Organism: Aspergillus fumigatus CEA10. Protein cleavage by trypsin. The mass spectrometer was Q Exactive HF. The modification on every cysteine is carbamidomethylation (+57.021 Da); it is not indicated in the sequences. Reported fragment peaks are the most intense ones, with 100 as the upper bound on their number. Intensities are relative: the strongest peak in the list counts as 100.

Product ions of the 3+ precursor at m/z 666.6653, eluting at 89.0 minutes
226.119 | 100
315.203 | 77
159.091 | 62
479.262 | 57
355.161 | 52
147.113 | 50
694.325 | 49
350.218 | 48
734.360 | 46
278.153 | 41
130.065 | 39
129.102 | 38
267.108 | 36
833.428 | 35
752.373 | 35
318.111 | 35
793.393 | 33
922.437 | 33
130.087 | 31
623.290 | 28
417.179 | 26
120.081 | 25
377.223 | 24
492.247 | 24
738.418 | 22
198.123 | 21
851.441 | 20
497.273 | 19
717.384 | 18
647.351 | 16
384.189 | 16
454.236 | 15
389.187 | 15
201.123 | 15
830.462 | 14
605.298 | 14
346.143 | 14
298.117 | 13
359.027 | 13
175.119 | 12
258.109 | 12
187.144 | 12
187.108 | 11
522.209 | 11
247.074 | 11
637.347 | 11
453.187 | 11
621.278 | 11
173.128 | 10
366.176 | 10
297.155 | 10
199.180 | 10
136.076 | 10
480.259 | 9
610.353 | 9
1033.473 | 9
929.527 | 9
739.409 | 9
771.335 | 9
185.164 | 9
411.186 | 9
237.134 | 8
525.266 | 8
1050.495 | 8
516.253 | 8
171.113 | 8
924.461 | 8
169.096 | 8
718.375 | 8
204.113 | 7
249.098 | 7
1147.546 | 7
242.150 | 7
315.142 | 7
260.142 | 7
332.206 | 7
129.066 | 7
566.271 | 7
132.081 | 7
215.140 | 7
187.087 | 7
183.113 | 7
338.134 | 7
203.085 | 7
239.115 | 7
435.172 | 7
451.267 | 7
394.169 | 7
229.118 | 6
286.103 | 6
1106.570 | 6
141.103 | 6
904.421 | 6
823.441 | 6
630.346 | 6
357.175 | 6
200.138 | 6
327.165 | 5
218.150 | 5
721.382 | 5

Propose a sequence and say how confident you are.
LVHEWSVPQEVAMDVMK
Reliability: 0.99
Also possible: -

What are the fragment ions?
159.091 → immonium W
479.262 → b4
355.161 → int PQE
147.113 → y1
694.325 → y6
350.218 → b3
734.360 → b6-H2O
278.153 → y2
129.102 → y1-H2O
833.428 → b7-H2O
752.373 → b6
318.111 → int AMD
793.393 → y7
922.437 → y8
130.087 → y1-NH3
623.290 → y5
417.179 → int VAMD
377.223 → y3
492.247 → y4
851.441 → b7
346.143 → int MDV
453.187 → int HEW
366.176 → int VHE
1033.473 → y9-NH3
185.164 → a2
525.266 → int PQEVA
1050.495 → y9
1147.546 → y10
260.142 → y2-H2O
332.206 → b3-H2O
451.267 → a4
904.421 → y8-H2O
823.441 → a7
357.175 → int QEV

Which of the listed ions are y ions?
y1, y2, y3, y4, y5, y6, y7, y8, y9 and y10.

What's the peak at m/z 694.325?
Assignment for m/z 694.325: y6, i.e. the last 6 residues (AMDVMK), charge 1+.

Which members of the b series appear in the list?
b3, b4, b6 and b7.